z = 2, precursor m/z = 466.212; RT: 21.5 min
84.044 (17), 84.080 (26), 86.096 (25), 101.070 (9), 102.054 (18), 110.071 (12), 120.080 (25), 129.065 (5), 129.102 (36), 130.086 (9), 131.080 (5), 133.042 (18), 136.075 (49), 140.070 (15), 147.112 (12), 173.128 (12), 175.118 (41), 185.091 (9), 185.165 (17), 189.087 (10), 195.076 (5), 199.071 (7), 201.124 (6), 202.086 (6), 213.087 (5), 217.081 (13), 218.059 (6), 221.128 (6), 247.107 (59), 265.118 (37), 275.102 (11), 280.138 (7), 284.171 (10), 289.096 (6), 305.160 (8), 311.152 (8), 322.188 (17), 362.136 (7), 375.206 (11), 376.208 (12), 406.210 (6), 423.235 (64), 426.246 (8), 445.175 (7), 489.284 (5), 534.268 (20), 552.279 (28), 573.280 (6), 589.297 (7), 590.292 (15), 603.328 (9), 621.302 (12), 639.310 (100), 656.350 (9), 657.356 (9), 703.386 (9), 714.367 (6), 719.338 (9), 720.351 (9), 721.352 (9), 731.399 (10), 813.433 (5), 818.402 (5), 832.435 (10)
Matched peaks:
y1 +R	175.118
y2 +F	322.188
y3 +T	423.235
y4 +E	552.279
y5 +S	639.310
y2-NH3	305.160
y3-NH3	406.210
y4-H2O	534.268
y5-H2O	621.302
y5-H2O²⁺	311.152
b2-H2O	275.102
b3-H2O	362.136
a1	102.054
a2	265.118
int SE-CO	189.087
int SE-H2O	199.071
int SE	217.081
immonium E-H2O	84.044
immonium F	120.080
immonium Y	136.075
Putative peptide: EYSETFR
Confidence: 0.99
Other possibilities: -
Theoretical neutral mass: 930.4083 Da; Precursor neutral mass: 930.409 Da

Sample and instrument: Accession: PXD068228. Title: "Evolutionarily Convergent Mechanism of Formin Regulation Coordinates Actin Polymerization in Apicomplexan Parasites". Sample source (organism): Toxoplasma gondii ME49. Conditions of this sample: strain: ME49; extract: in-gel tryptic digest. Enzyme used for proteolysis: trypsin. Instrument used: Orbitrap Eclipse.